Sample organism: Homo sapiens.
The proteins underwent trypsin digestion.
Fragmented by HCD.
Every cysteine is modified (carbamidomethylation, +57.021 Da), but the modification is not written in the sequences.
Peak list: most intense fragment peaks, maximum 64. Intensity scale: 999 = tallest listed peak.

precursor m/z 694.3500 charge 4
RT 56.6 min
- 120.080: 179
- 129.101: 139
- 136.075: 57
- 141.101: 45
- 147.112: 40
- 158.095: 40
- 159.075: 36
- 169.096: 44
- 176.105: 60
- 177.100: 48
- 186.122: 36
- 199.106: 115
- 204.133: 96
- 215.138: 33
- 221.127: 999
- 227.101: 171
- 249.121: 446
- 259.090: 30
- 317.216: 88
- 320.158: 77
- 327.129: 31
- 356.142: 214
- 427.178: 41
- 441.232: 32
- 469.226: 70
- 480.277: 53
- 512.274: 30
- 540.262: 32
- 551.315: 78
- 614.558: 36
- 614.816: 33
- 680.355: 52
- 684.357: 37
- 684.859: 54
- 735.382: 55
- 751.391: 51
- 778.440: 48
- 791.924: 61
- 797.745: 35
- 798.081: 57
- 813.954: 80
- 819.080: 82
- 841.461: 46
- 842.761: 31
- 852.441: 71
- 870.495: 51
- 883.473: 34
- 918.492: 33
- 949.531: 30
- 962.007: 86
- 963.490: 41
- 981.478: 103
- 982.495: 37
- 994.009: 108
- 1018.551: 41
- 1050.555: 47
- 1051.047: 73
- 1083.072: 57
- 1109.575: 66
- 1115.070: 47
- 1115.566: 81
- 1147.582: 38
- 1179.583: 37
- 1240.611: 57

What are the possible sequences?
TFAPEEISAM[+15.9949]VLTKMKETAEAYLGK - 0.99

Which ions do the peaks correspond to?
221.127	a2
249.121	b2
356.142	PEE internal
120.080	Imm-F
227.101	PE internal
129.101	y1-18
199.106	PE-28 internal
994.009	y18^2
981.478	y9
204.133	y2
317.216	y3
962.007	y18-64^2
819.080	y22^3
1115.566	y20^2+i
551.315	y5
320.158	b3
1051.047	y19^2+i
852.441	y8
469.226	PEEI internal
1109.575	y10
791.924	y14^2
1083.072	y20-64^2
1240.611	y11
136.075	Imm-Y
735.382	y13^2
684.859	y12^2
480.277	y4
680.355	y6
751.391	y7
1050.555	y19^2
1115.070	y20^2
841.461	y15^2
141.101	AP-28 internal
169.096	AP internal
427.178	APEE internal
1018.551	y19-64^2
147.112	y1
1179.583	y21^2
614.558	y22^4
186.122	y2-18
159.075	SA internal
215.138	LT internal
842.761	y23^3
259.090	EE internal